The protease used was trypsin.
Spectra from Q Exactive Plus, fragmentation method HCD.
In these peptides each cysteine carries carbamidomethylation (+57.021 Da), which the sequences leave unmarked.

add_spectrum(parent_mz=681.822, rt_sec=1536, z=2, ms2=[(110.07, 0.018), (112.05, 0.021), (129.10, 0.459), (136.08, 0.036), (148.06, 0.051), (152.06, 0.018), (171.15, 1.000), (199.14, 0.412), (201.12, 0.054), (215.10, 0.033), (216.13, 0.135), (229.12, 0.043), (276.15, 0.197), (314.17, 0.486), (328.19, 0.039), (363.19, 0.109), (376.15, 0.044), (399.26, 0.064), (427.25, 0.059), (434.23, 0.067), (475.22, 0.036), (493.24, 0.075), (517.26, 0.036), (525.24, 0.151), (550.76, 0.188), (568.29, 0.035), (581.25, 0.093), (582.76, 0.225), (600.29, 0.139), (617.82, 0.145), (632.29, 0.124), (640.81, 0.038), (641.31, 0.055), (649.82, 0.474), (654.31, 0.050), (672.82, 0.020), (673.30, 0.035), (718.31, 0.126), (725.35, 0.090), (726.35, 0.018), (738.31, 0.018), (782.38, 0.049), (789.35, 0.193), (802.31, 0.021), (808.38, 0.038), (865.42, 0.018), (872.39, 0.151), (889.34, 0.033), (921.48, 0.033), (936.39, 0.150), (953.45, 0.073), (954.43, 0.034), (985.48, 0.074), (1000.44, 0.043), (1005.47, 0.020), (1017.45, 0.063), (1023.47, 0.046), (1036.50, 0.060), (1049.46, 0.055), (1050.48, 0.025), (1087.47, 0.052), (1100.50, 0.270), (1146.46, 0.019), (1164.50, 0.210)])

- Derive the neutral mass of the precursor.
  Applying (m/z − 1.00728) × 2 yields 1361.629 Da.

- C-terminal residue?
  Glutamate (E)

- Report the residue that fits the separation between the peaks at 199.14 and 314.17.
  The two peaks differ by 115.03; this matches aspartate (D), residue mass 115.03.

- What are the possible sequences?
  - VVDLM[Oxidation]AHM[Oxidation]ASKE: 99%

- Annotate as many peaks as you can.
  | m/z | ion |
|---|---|
| 171.15 | a2 |
| 314.17 | b3 |
| 649.82 | parent-CH4SO²⁺ |
| 199.14 | b2 |
| 1100.50 | y10-CH4SO |
| 582.76 | y10²⁺ |
| 1164.50 | y10 |
| 276.15 | y2 |
| 789.35 | y7 |
| 550.76 | y10-CH4SO²⁺ |
| 872.39 | y8-CH4SO |
| 525.24 | y9²⁺ |
| 936.39 | y8 |
| 600.29 | y11-CH4SO²⁺ |
| 216.13 | SK internal |
| 718.31 | y6 |
| 632.29 | y11²⁺ |
| 363.19 | y3 |
| 581.25 | y5 |
| 725.35 | y7-CH4SO |
| 493.24 | y9-CH4SO²⁺ |
| 985.48 | y9-CH4SO |
| 434.23 | y4 |
| 399.26 | a4 |
| 427.25 | b4 |
| 1049.46 | y9 |
| 201.12 | DL-CO internal |
| 1087.47 | b10 |
| 148.06 | y1 |
| 782.38 | b7 |
| 376.15 | DLM[Oxidation] internal |
| 229.12 | DL internal |
| 1000.44 | b9 |
| 328.19 | VDL internal |
| 517.26 | y5-CH4SO |
| 475.22 | VDLM[Oxidation] internal |
| 673.30 | parent-NH3²⁺ |
| 215.10 | VD internal |
| 672.82 | parent-H2O²⁺ |
| 110.07 | immonium H |

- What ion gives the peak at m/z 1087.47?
  The ion observed at m/z 1087.47 is b10. It represents the first 10 residues (VVDLMAHMAS), charge 1+.

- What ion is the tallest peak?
  That peak, m/z 171.15, is a2: the first 2 residues (VV), charge 1+, minus CO.